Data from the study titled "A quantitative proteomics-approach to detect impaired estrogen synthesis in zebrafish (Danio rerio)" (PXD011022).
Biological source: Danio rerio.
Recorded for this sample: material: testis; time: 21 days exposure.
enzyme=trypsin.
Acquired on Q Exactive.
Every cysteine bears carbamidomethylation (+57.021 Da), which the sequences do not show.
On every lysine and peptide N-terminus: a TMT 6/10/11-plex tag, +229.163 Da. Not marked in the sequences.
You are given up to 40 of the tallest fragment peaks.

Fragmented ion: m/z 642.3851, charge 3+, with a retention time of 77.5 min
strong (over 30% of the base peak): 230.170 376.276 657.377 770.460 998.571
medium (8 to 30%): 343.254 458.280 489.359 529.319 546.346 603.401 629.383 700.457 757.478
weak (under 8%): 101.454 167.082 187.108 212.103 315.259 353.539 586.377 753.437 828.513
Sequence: IDAQLLDVAGPNLK
Assignment confidence: 99%
Other candidates: none
Modified residues: only the fixed ones
Mass error: -3.3 ppm
Bond coverage: 12 of 13
Observed mass: 1924.133 Da
Order not fixed by the main ion series: L6-D7
Matched peaks: b4 657.377, b7 998.571, intact tag 230.170, b5 770.460, y1 376.276, y2 489.359, y3 603.401, y5 757.478, y4 700.457, b3 529.319, b2 458.280, a4 629.383, b1 343.254, int(PN) 212.103, y6 828.513, y3-NH3 586.377, b5-NH3 753.437, a1 315.259